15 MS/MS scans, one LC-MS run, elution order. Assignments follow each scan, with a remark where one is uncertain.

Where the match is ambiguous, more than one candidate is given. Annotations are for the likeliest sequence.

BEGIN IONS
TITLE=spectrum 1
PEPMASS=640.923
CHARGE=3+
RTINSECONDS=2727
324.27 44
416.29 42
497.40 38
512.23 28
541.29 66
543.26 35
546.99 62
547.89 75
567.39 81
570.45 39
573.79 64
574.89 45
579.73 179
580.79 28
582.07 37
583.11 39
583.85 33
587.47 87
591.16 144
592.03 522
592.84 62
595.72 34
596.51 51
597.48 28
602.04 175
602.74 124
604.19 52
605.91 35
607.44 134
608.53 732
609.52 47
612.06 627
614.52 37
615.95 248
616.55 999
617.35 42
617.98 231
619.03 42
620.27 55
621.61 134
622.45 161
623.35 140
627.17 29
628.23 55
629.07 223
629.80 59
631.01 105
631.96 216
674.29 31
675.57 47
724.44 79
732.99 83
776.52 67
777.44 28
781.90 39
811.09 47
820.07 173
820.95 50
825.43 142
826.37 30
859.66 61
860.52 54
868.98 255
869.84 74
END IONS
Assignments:
mz,ion
543.26,b6-H3PO4
608.53,parent-H3PO4+++
612.06,y16+++
631.96,y11-H2O++
732.99,y13-H3PO4++
820.07,y15-H3PO4++
825.43,y14++
868.98,y15++
Candidates, best first:
* SPSSDS[Phospho]WTC[Carbamidomethyl]ADASTGRR | 55%
* SPSSDSWT[Phospho]C[Carbamidomethyl]ADASTGRR | 30%
* SPSSDSWTC[Carbamidomethyl]ADAS[Phospho]TGRR | 10%
The peaks do not settle the modification site.
Protein: ADP-ribosylation factor GTPase-activating protein 1 (Arfgap1, Q9EPJ9)

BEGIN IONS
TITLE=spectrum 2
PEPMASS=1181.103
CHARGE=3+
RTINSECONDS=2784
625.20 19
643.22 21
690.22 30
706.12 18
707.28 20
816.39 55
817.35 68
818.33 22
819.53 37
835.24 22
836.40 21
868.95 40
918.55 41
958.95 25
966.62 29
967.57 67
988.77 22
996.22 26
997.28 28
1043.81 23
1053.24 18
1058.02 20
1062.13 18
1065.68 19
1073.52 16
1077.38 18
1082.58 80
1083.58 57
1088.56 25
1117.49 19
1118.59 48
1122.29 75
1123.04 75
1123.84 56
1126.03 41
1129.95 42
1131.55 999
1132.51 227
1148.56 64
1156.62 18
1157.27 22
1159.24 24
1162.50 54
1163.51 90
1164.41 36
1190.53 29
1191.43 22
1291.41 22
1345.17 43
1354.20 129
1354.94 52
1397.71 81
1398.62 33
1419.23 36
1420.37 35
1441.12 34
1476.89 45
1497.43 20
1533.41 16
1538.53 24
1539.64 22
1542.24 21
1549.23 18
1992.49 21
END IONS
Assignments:
mz,ion
643.22,b8-H2O
690.22,y7
817.35,b10-H2O
818.33,b10-H2O M+1
819.53,y8
835.24,b10
868.95,y16++
997.28,y18++
1126.03,y20++
1131.55,b23-H2O++
1162.50,b13
1163.51,y11-H3PO4
1164.41,y11-H3PO4 M+1
1190.53,y21++
1291.41,b14
1354.20,y24++
1397.71,y25++
1441.12,y26++
1476.89,y27++
Candidates, best first:
* EGGGDSSASSPTEEEQEQGEMSAC[Carbamidomethyl]S[Phospho]DEGTAQEGK | 50%
* EGGGDSSASSPTEEEQEQGEMS[Phospho]AC[Carbamidomethyl]SDEGTAQEGK | 35%
* other | 15%
The peaks do not settle the modification site.
Protein: MARCKS-related protein (Marcksl1, P28667)

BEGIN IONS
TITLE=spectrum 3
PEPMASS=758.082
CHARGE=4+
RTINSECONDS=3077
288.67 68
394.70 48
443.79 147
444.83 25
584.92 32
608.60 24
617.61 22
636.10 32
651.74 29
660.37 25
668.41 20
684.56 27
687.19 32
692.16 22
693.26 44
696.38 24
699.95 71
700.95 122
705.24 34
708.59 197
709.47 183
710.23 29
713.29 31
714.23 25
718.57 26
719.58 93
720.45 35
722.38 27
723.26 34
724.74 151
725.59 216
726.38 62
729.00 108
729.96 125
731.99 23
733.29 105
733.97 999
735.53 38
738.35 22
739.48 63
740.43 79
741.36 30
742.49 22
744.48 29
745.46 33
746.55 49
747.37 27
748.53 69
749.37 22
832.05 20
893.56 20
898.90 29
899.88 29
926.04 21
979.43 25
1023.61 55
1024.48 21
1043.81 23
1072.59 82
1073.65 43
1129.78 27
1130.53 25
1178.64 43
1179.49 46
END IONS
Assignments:
mz,ion
288.67,b5-H3PO4++
394.70,b7-H3PO4++
719.58,y12++
733.97,parent-H3PO4++++
979.43,y8
1072.59,y18++
1178.64,y20++
1179.49,y10
Candidates, best first:
* RRPPS[Phospho]PDPNTKVS[Phospho]EEAESQQWDTSK | 60%
* RRPPS[Phospho]PDPNT[Phospho]KVSEEAESQQWDTSK | 15%
* RRPPS[Phospho]PDPNTKVSEEAES[Phospho]QQWDTSK | 10%
* other | 15%
The peaks do not settle the modification site.
Protein: Spectrin beta chain, non-erythrocytic 1 (Sptbn1, Q62261)

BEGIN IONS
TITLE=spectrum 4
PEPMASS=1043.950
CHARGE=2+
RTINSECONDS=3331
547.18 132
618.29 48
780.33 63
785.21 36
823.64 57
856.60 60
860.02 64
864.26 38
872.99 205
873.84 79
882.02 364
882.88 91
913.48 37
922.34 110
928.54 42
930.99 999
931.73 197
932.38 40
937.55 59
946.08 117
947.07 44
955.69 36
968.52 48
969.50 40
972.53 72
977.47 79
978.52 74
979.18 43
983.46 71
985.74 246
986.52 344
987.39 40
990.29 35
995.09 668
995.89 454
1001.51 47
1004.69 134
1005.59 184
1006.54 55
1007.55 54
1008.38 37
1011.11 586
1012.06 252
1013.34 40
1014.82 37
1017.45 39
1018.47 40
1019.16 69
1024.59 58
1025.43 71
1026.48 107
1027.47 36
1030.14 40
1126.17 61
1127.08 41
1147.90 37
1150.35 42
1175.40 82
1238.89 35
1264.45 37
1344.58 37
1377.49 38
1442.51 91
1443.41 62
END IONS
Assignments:
mz,ion
547.18,y5
618.29,y6
785.21,y7
823.64,b7
882.02,y16-H3PO4++
930.99,y16++
937.55,b8
983.46,y9
995.09,parent-H3PO4++
1150.35,y10
1264.45,y11
1377.49,y12
1442.51,b13-H3PO4
1443.41,b13-H3PO4 M+1
Candidates, best first:
* IIPQEELNS[Phospho]PTS[Phospho]APSSEK | 85%
* IIPQEELNSPT[Phospho]S[Phospho]APSSEK | 5%
* IIPQEELNS[Phospho]PT[Phospho]SAPSSEK | 5%
The peaks do not settle the modification site.
Molecular formula: C82H137N21O38P2; Intensity explained: 36%; Stretches of unproven order: P3-E6, P10-T11, P14-K18

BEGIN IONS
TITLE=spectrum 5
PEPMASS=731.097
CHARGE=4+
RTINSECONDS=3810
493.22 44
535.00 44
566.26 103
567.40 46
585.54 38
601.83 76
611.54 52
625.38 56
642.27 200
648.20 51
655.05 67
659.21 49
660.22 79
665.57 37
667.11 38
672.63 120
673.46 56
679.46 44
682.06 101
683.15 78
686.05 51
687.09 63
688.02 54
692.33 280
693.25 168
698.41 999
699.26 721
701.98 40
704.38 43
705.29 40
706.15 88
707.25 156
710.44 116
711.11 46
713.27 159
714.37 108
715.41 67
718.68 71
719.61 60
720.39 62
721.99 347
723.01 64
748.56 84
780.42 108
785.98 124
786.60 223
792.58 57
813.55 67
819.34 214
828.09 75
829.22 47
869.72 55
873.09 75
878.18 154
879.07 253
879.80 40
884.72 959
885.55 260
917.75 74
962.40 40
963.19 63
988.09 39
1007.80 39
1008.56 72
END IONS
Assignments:
mz,ion
566.26,b6
567.40,b6 M+1
672.63,y18+++
679.46,b7
692.33,b13++
710.44,y19+++
713.27,y13++
748.56,y20+++
819.34,y22+++
878.18,y16++ or b16++
884.72,y24+++
Candidates, best first:
* GNVPVVLNNPYSENEQSPASGKQS[Phospho]PTK | 45%
* GNVPVVLNNPYSENEQS[Phospho]PASGKQSPTK | 35%
* GNVPVVLNNPYSENEQSPAS[Phospho]GKQSPTK | 5%
The peaks do not settle the modification site.
Protein: Nitric oxide synthase 1 (Nos1, Q9Z0J4)

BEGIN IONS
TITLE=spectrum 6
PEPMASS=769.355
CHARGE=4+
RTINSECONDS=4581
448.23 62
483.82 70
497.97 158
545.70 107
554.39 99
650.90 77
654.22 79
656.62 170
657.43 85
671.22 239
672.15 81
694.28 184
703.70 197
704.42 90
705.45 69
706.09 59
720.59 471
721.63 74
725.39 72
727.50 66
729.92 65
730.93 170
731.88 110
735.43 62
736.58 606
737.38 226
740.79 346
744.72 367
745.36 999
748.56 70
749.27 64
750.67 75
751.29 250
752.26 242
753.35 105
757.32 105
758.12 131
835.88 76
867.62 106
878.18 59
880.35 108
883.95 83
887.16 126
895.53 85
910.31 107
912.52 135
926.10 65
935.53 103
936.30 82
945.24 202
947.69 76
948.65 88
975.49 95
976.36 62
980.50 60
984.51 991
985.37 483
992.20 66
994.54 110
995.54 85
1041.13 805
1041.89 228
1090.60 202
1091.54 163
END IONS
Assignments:
mz,ion
448.23,b8++
554.39,b10++
671.22,y11++
867.62,b16++ or a8
895.53,b8
945.24,y25+++
947.69,b17++
984.51,y17++
992.20,y18-H3PO4++
994.54,b9
995.54,b9 M+1
1041.13,y18++
1090.60,y19++ or b10-NH3
Candidates, best first:
* IKPVTENLVLPSHTGFC[Carbamidomethyl]QS[Phospho]SGDEALS[Phospho]K | 30%
* IKPVTENLVLPSHTGFC[Carbamidomethyl]QSS[Phospho]GDEALS[Phospho]K | 30%
* IKPVTENLVLPSHTGFC[Carbamidomethyl]QS[Phospho]S[Phospho]GDEALSK | 20%
* other | 20%
The peaks do not settle the modification site.
Protein: Transcriptional regulator ATRX (Atrx, Q61687)

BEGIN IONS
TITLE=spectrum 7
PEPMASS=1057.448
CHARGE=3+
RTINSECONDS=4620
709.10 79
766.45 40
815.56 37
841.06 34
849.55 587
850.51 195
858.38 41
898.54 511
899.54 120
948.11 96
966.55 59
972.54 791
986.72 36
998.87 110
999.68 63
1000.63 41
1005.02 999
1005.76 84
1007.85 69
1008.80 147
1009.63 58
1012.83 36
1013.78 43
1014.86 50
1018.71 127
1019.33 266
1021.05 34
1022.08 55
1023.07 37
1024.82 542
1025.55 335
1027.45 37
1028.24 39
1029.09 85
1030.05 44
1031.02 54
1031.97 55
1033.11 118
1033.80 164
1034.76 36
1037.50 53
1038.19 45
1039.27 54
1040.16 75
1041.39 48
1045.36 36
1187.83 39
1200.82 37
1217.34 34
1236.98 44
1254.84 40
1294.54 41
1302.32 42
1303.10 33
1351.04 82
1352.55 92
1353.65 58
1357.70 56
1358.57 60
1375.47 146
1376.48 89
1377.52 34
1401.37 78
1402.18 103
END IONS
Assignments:
mz,ion
766.45,y14++
849.55,y16-H3PO4++ or y15++
898.54,y16++
948.11,y17++
972.54,y26+++ or y18-H3PO4++
1005.02,y27+++
1024.82,parent-H3PO4+++
1033.80,y28+++
1351.04,y24++
1352.55,y25-H3PO4++
1358.57,b13-NH3
1375.47,b13
1376.48,b13 M+1
Candidates, best first:
* ASPITNDGEDEFVPS[Phospho]DGLDKDEYAFSSGK | 45%
* ASPITNDGEDEFVPSDGLDKDEYAFS[Phospho]SGK | 25%
* ASPITNDGEDEFVPSDGLDKDEYAFSS[Phospho]GK | 20%
The peaks do not settle the modification site.
Protein: DNA topoisomerase 2-beta (Top2b, Q64511)

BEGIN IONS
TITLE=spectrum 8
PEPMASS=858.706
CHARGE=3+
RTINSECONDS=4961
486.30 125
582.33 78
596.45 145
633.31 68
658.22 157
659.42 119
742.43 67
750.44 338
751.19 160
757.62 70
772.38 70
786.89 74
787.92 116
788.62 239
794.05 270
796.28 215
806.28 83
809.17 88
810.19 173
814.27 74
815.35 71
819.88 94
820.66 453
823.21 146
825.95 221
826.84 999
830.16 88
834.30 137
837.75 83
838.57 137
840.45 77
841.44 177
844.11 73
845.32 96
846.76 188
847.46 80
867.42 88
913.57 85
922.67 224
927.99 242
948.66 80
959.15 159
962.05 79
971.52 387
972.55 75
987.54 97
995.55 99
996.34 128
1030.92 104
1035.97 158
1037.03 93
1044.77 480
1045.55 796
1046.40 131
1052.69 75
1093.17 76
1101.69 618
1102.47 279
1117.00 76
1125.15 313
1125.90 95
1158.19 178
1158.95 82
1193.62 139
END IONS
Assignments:
mz,ion
486.30,b5
633.31,b6
658.22,y6
772.38,y19+++
786.89,y13++
796.28,b14-H3PO4++ or y20+++
845.32,b14++
867.42,y8-H2O
927.99,y15++
959.15,b16++
971.52,y16++
1044.77,y17++
1052.69,y18-H3PO4++
1101.69,y18++
1158.19,y19++
1193.62,y20++
Candidates, best first:
* TSALLFSS[Phospho]DEEDQWNIADSHTK | 65%
* TSALLFS[Phospho]SDEEDQWNIADSHTK | 20%
The peaks do not settle the modification site.
Protein: WASH complex subunit 2 (Washc2, Q6PGL7)

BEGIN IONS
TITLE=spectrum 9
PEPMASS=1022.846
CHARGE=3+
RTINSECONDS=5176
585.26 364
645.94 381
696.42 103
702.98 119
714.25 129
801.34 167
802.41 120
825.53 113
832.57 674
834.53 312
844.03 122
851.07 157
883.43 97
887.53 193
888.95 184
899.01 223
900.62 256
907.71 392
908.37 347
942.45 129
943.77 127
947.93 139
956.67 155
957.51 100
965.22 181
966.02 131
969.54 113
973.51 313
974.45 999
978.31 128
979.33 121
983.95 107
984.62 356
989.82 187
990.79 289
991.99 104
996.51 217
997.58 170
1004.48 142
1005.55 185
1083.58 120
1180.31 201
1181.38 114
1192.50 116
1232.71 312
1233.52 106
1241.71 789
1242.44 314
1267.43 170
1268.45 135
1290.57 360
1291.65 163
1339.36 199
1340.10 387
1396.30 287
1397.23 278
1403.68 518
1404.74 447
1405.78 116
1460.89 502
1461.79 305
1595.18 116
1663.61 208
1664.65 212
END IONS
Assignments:
mz,ion
585.26,y5
645.94,b13++
696.42,b7 or y6-H2O
714.25,y6
801.34,y7
832.57,y15++
851.07,b17++
888.95,y16++
900.62,b18++
1180.31,y10
1181.38,y10 M+1
1192.50,b24-H3PO4++
1232.71,b24-H2O++
1241.71,b24++
1267.43,y11
1268.45,y11 M+1
1340.10,b26++
1396.30,b27++
1403.68,b14
1404.74,b14 M+1
1460.89,b28++
1663.61,y15
1664.65,y15 M+1
Candidates, best first:
* ASALSEHISPVVVIPAEVSS[Phospho]PDSEPVLEK | 85%
* ASALSEHISPVVVIPAEVS[Phospho]SPDSEPVLEK | 15%
The peaks do not settle the modification site.
Molecular formula: C132H217N32O49P; Intensity explained: 44%; Protein: Huntingtin-interacting protein 1 (Hip1, Q8VD75); Stretches of unproven order: A1-V13, P15-E17, S20-D22, P25-V26

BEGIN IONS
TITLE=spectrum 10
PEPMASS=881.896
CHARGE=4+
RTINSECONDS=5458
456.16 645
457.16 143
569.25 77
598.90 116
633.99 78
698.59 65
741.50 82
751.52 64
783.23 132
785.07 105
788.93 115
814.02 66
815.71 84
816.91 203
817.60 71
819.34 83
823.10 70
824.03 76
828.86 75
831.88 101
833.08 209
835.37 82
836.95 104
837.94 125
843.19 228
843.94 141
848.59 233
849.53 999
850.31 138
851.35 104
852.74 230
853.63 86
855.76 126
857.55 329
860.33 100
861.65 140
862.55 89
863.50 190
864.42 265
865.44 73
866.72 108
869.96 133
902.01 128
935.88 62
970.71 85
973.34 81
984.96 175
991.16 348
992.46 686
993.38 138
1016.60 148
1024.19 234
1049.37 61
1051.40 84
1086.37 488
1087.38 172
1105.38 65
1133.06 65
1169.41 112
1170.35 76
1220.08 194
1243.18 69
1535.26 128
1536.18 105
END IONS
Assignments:
mz,ion
456.16,y4
457.16,y4 M+1
569.25,y5
843.19,b7-NH3
843.94,y15-H2O++
852.74,y15++
857.55,parent-H3PO4++++
860.33,b7
864.42,y7
865.44,y7 M+1
902.01,b15-H2O++
973.34,b8
1016.60,y18++
1051.40,b18++
1086.37,b9
1087.38,b9 M+1
1169.41,b10-H3PO4
1170.35,b10-H3PO4 M+1
1220.08,y21++
1535.26,b26++
Candidates, best first:
* LQC[Carbamidomethyl]DVEDIIT[Phospho]PEPETSPPFPDLSS[Phospho]QLPPSR | 40%
* LQC[Carbamidomethyl]DVEDIIT[Phospho]PEPETS[Phospho]PPFPDLSSQLPPSR | 20%
* LQC[Carbamidomethyl]DVEDIITPEPETS[Phospho]PPFPDLSS[Phospho]QLPPSR | 15%
* LQC[Carbamidomethyl]DVEDIIT[Phospho]PEPETSPPFPDLS[Phospho]SQLPPSR | 5%
* other | 20%
The peaks do not settle the modification site.

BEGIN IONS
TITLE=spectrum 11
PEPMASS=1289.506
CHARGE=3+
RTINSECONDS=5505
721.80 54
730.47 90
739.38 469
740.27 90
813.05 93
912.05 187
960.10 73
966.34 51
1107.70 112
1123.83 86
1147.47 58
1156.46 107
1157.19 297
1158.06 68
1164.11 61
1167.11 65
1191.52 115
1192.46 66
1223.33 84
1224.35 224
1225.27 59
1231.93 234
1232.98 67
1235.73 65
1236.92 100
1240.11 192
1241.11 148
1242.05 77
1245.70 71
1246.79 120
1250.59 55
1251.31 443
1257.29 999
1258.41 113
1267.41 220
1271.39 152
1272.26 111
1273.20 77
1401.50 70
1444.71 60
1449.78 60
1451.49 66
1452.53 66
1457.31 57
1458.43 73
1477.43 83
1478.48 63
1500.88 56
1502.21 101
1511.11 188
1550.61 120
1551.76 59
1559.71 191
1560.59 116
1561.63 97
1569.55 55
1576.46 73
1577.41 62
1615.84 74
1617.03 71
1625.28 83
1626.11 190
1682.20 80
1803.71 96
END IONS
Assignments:
mz,ion
739.38,y13++ or y19+++
813.05,y14++
912.05,y16++
966.34,b8
1156.46,y20++
1240.11,y21++
1251.31,y11
1257.29,parent-H3PO4+++
1477.43,y13
1478.48,y13 M+1
1550.61,b27-H3PO4++ or y26-H2O++
1559.71,y26++
1576.46,y27-H3PO4++
1625.28,y27++
Candidates, best first:
* IFDEIMGC[Carbamidomethyl]FC[Carbamidomethyl]DS[Phospho]PPQS[Phospho]PTFPESGHTSLYDEDK | 90%
Molecular formula: C161H234N38O63P2S3; Intensity explained: 39%; Protein: Acetyl-CoA carboxylase 1 (Acaca, Q5SWU9); Stretches of unproven order: I1-I5, G7-C8, F9-D11, P13-S16, P17-T18, P20-E21, S22-K32

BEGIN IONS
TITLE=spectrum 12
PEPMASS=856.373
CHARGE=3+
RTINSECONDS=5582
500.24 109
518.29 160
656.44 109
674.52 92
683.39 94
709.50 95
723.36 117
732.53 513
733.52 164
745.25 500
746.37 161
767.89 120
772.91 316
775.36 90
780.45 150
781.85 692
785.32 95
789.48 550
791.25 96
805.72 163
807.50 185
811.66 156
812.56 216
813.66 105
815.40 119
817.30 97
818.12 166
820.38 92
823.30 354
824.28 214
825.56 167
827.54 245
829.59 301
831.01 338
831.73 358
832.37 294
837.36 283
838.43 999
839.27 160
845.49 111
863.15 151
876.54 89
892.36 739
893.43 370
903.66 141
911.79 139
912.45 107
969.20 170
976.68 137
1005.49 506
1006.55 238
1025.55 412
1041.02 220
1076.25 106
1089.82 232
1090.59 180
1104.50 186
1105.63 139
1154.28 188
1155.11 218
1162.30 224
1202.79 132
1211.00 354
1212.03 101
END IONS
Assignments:
mz,ion
518.29,y4
683.39,b12-H3PO4++
732.53,b12++ or b13-H3PO4++
745.25,y6
746.37,y6 M+1
772.91,b13-H2O++
775.36,b7
781.85,b13++
789.48,b14-H3PO4++
823.30,parent-H3PO4+++
838.43,b14++
892.36,y7
893.43,y7 M+1
911.79,b15++
1005.49,y8
1006.55,y8 M+1
1025.55,b17++
1041.02,b18-H3PO4++
1089.82,b18++
1104.50,y9
1154.28,b19++ or b10-NH3
1211.00,b20++
Candidates, best first:
* SKDEEADS[Phospho]DNYEVLFNLEELK | 70%
* S[Phospho]KDEEADSDNYEVLFNLEELK | 30%
The peaks do not settle the modification site.
Protein: Prolyl endopeptidase-like (Prepl, Q8C167)

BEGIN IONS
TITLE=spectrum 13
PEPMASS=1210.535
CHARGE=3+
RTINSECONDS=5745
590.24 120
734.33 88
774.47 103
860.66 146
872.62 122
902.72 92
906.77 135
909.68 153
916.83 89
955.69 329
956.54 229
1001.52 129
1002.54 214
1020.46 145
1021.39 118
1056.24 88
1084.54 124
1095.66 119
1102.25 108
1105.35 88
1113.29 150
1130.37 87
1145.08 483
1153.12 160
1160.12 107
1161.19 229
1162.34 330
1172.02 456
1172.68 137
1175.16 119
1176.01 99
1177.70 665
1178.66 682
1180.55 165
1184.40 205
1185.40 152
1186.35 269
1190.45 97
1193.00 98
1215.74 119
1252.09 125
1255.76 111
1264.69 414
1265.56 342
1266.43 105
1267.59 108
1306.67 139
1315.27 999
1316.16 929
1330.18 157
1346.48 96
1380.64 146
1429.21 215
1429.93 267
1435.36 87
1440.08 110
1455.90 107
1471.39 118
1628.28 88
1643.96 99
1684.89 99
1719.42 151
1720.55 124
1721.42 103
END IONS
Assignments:
mz,ion
909.68,y16++
955.69,b17++
1001.52,b9
1084.54,b10-H2O
1095.66,y19++
1175.16,b22-H3PO4++
1177.70,parent-H3PO4+++
1264.69,y22++
1315.27,y23++
1429.21,y25++
1684.89,b15
1719.42,b31-H2O++
Candidates, best first:
* VNPYSVIDITPLQEDQPSS[Phospho]PDANT[Phospho]EEEGVGLR | 70%
* VNPYSVIDITPLQEDQPS[Phospho]SPDANT[Phospho]EEEGVGLR | 10%
* VNPYSVIDITPLQEDQPS[Phospho]S[Phospho]PDANTEEEGVGLR | 5%
The peaks do not settle the modification site.
Protein: Rho guanine nucleotide exchange factor 10 (Arhgef10, Q8C033)

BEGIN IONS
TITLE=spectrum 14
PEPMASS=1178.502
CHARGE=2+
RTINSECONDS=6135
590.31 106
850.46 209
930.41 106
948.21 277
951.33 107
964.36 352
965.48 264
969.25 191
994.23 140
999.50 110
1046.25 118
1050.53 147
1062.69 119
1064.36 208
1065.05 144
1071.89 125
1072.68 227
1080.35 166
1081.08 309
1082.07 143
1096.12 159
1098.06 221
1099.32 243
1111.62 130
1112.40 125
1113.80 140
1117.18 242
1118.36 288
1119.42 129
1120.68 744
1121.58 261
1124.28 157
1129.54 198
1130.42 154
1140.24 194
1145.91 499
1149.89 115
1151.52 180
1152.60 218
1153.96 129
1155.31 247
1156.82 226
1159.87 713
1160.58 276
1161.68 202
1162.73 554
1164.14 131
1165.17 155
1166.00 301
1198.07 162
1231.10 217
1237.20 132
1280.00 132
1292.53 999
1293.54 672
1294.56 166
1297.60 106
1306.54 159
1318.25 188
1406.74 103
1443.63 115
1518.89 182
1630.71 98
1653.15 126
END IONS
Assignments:
mz,ion
590.31,y5
850.46,y7
951.33,b8
964.36,y8
965.48,y8 M+1
1046.25,b9-H2O
1064.36,b9
1080.35,b10-H3PO4
1129.54,parent-H3PO4++
1292.53,y11
1293.54,y11 M+1
1518.89,y13
Candidates, best first:
* SAS[Phospho]SS[Phospho]EELINTLNFLDEAQK | 30%
* SASS[Phospho]S[Phospho]EELINTLNFLDEAQK | 25%
* SAS[Phospho]S[Phospho]SEELINTLNFLDEAQK | 25%
* other | 20%
The peaks do not settle the modification site.

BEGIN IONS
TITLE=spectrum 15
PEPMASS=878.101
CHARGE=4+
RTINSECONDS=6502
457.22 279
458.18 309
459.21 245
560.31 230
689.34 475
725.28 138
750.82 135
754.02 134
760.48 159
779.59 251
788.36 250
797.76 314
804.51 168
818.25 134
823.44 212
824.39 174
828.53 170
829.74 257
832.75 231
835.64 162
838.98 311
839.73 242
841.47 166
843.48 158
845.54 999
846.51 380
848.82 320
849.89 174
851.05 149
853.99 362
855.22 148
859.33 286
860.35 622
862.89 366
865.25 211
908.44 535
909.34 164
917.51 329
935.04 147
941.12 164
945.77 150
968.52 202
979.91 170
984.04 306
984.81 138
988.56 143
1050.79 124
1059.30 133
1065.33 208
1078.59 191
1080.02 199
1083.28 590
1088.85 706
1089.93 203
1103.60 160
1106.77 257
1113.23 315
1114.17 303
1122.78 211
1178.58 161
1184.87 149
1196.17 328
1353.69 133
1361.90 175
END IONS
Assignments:
mz,ion
560.31,y5
689.34,y6
788.36,y7
797.76,b20+++
838.98,y15++
853.99,parent-H3PO4++++
865.25,b22+++
917.51,y8 or b15++
988.56,y9
1065.33,b27+++
1088.85,b28+++
1103.60,y20-H3PO4++
1122.78,b19++
1196.17,b20++
1361.90,b23++ or b24-H3PO4++
Candidates, best first:
* QQFHSKPADS[Phospho]DS[Phospho]DDDPLEAFMAEVEDQAAR | 35%
* QQFHS[Phospho]KPADS[Phospho]DSDDDPLEAFMAEVEDQAAR | 25%
* QQFHS[Phospho]KPADSDS[Phospho]DDDPLEAFMAEVEDQAAR | 25%
The peaks do not settle the modification site.
Protein: ATP-dependent RNA helicase DDX42 (Ddx42, Q810A7)

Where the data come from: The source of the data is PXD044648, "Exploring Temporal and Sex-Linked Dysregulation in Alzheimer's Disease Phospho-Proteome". Sample origin: Mus musculus. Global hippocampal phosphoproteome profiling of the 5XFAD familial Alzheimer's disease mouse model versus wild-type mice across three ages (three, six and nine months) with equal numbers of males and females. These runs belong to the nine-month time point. Conditions of this sample: material: hippocampus; time: 9 months of age; extract: TiO2-enriched phosphopeptides. The proteins had been digested by trypsin. Mass spectrometer LTQ Orbitrap Elite, fragmentation CID. Fragment tolerance: 0.5 m/z.